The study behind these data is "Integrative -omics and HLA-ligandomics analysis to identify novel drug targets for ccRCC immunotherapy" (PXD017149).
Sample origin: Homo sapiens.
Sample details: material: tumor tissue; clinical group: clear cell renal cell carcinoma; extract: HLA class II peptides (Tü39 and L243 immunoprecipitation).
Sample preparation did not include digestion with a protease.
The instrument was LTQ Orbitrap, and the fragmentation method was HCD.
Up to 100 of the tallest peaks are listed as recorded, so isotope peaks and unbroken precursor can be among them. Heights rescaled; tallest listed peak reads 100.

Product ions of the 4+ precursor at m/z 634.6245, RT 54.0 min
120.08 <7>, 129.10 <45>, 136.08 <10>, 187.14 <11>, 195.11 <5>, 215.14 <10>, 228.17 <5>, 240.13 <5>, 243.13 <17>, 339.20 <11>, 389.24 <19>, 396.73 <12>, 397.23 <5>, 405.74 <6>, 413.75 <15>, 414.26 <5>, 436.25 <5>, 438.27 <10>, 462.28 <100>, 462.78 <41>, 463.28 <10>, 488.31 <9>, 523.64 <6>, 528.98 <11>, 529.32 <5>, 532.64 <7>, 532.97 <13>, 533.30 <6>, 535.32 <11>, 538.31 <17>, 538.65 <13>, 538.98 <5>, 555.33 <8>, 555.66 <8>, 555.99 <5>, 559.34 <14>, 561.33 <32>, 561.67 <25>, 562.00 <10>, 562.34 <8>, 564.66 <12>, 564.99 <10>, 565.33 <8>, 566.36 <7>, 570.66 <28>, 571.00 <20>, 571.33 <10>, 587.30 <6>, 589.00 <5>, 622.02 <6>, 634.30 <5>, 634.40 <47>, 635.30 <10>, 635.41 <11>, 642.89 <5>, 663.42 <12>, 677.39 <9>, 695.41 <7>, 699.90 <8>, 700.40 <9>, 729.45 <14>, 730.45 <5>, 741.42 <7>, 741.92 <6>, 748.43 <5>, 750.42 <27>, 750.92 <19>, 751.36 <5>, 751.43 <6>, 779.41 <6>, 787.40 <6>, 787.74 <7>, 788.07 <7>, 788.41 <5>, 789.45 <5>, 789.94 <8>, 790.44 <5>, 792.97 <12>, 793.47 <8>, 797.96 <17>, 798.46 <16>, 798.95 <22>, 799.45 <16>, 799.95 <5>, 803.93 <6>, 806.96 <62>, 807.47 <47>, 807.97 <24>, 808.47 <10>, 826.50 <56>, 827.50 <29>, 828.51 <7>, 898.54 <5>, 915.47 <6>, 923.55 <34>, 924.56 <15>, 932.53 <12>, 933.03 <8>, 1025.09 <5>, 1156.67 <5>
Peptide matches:
- ITDKEKAEKLKQSLPPGLAVKEL: 0.99
Modified residues: none | Calculated mass: 2534.4683 Da | Error: +0.2 ppm | Share of listed intensity explained: 61% | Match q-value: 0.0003 | Protein's organism: Homo sapiens | Observed mass: 2534.469 Da | Order not shown by the fragments: I1-T2, D3-E5, K6-E8, K9-S13, K21-L23
Assignments: 389.24 is y3, 488.31 is y4, 559.34 is y5, 729.45 is y7, 826.50 is y8, 413.75 is y8++, 923.55 is y9, 462.28 is y9++, 215.14 is b2, 587.30 is b5, 915.47 is b8, 750.42 is b13++, 806.96 is b14++, 538.31 is b14+++, 570.66 is b15+++, 932.53 is b17++, 622.02 is b17+++, 243.13 is y2-H2O, 741.42 is b13-H2O++, 797.96 is b14-H2O++, 187.14 is a2, 195.11 is internal-PP, 228.17 is internal-VK, 339.20 is internal-PGLA, 436.25 is internal-PPGLA, 438.27 is internal-PGLAV, 535.32 is internal-PPGLAV, 566.36 is internal-PGLAVK, 414.26 is y8++ isotope, 462.78 is y9++ isotope, 463.28 is y9++ 2nd isotope, 538.65 is b14+++ isotope, 538.98 is b14+++ 2nd isotope, 571.00 is b15+++ isotope, 571.33 is b15+++ 2nd isotope, 730.45 is y7 isotope, 741.92 is b13-H2O++ isotope, 750.92 is b13++ isotope, 751.43 is b13++ 2nd isotope, 798.46 is b14-H2O++ isotope, 807.47 is b14++ isotope, 807.97 is b14++ 2nd isotope, 808.47 is b14++ 3rd isotope, 827.50 is y8 isotope, 828.51 is y8 2nd isotope, 924.56 is y9 isotope, 933.03 is b17++ isotope